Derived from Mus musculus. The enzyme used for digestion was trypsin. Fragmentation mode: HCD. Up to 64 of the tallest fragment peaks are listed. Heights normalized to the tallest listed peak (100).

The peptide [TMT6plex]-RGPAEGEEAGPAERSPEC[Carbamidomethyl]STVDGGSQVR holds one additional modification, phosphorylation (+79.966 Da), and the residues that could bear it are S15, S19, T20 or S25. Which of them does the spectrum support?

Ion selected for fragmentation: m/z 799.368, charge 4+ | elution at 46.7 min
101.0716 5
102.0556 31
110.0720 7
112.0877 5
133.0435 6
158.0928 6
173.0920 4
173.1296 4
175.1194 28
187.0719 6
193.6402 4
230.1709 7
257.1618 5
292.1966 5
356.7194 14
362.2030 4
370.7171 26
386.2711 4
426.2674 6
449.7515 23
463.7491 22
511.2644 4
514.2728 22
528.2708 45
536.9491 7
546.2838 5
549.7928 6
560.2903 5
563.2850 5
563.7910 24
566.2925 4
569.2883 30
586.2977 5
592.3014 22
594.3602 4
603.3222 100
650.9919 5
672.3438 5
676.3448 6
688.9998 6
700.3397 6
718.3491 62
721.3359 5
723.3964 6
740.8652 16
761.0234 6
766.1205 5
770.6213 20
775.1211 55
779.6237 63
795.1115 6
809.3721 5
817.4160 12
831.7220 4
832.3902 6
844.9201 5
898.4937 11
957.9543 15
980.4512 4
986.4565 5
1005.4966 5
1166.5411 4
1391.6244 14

The position is S15, as in [TMT6plex]-RGPAEGEEAGPAERS[Phospho]PEC[Carbamidomethyl]STVDGGSQVR. Placement on S15 fits y10 at 1005.4966 and y13 at 1391.6244; placement on S19 does not. The ion evidence from y10 at 1005.4966 and y13 at 1391.6244 matches a modified S15 and not a modification on T20. S15, not S25, is consistent with y6 at 603.3222, y7 at 718.3491 and y13 at 1391.6244.

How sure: 98%
Explained peaks: 603.32 (y6), 718.35 (y7), 528.27 (b8(2+)), 102.06 (E immonium), 175.12 (y1), 370.72 (b5(2+)), 563.79 (b9(2+)), 592.30 (b10(2+)), 463.75 (b7(2+)), 740.87 (b13(2+)), 1391.62 (y13), 817.42 (y8), 230.17 (cleaved tag), 187.07 (int EG), 676.34 (b12(2+)), 158.09 (y1-NH3), 133.04 (C(cam) immonium), 700.34 (y7-H2O), 795.11 (p-NH3(4+)), 723.40 (b5-NH3), 426.27 (b2-NH3), 101.07 (Q immonium), 1005.50 (y10), 546.28 (b14(3+)), 586.30 (y6-NH3), 112.09 (R-NH3 immonium), 257.16 (y2-NH3), 594.36 (b4-NH3), 362.20 (b5-NH3(2+)), 193.64 (b1(2+)), 386.27 (b1)